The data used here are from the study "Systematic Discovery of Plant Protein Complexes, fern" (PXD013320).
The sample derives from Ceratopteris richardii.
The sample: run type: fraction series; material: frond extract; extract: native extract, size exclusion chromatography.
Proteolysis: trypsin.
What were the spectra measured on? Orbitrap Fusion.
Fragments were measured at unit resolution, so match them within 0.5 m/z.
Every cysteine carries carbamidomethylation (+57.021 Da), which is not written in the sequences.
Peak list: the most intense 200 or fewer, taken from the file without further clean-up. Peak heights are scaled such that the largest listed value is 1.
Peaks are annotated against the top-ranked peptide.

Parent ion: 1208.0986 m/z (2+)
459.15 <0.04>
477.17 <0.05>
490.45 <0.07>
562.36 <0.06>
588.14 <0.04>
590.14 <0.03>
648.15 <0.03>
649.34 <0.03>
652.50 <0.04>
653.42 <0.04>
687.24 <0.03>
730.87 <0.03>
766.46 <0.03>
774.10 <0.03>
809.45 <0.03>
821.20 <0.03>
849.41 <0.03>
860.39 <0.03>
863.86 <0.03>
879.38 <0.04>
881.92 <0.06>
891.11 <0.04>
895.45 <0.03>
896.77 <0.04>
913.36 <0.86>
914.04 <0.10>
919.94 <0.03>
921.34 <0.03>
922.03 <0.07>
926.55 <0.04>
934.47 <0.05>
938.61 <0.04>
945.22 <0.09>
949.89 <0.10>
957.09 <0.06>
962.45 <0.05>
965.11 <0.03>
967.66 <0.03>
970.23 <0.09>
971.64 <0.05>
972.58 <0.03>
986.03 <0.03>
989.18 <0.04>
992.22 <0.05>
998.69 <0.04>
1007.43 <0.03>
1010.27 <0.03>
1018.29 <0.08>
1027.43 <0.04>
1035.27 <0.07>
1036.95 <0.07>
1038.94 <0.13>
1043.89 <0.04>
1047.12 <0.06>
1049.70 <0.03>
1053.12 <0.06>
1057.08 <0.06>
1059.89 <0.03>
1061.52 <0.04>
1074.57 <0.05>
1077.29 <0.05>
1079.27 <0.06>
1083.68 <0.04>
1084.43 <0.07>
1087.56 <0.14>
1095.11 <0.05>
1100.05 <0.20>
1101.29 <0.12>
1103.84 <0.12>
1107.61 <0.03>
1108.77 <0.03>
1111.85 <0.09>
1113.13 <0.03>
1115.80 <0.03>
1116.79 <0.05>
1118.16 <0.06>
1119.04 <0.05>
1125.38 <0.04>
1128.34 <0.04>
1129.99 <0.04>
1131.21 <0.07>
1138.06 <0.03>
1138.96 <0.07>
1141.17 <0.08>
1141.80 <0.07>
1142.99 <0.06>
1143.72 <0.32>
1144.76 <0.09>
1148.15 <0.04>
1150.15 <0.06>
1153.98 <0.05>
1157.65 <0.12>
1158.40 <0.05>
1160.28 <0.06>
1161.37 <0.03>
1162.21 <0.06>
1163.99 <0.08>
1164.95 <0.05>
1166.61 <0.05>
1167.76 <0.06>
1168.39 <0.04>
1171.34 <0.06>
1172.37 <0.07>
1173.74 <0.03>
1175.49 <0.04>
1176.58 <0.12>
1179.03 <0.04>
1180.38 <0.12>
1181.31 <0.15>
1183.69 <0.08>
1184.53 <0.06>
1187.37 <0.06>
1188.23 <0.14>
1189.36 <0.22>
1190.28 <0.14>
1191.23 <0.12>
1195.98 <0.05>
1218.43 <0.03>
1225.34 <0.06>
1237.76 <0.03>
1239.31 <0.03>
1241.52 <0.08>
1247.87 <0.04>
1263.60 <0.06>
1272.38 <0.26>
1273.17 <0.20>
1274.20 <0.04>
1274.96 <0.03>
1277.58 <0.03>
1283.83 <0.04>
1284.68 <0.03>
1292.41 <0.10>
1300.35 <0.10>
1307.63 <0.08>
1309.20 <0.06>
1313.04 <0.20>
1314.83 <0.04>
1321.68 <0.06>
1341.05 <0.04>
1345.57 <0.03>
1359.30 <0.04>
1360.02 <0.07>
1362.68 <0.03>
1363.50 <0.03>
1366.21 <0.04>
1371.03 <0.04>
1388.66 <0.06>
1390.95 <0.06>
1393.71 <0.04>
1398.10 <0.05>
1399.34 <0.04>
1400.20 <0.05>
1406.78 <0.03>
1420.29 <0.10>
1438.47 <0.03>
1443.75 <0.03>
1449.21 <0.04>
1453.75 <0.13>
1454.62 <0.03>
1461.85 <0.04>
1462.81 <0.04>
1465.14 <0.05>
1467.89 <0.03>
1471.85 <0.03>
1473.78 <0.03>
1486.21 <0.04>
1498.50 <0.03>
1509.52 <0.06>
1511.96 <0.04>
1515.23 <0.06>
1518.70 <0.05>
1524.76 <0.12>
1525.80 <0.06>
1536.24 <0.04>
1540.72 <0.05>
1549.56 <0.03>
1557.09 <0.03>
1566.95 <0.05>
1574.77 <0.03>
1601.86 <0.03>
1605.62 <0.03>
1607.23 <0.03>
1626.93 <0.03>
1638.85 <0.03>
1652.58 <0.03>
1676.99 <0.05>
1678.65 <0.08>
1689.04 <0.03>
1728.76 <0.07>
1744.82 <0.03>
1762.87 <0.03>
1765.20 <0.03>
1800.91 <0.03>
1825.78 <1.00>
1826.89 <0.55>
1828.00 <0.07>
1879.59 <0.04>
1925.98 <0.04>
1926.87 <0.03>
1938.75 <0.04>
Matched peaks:
  653.42 y6
  766.46 y7 +L
  895.45 y8 +E
  1453.75 y13
  1524.76 y14 +A
  1728.76 y16 +GM(ox)
  1825.78 y17 +P
  913.36 y17++
  970.23 y18++ +I
  962.45 b9
  1762.87 b16
  1925.98 b17 +Y
  562.36 a5
  1454.62 y13 iso1
  1525.80 y14 iso1
  1826.89 y17 iso1
  1926.87 b17 iso1
Call: SLLYIPGM(ox)APFNAEELYSANAK (prob. 90%)
Formula: C110H167N25O34S | Monoisotopic mass: 2414.1828 Da | Explained intensity: 23% | Bond coverage: 9 of 21 | From protein: Histidine kinase/HSP90-like ATPase domain-containing protein (KP509_31G021500, A0A8T2QW36) | Protein positions: 408-429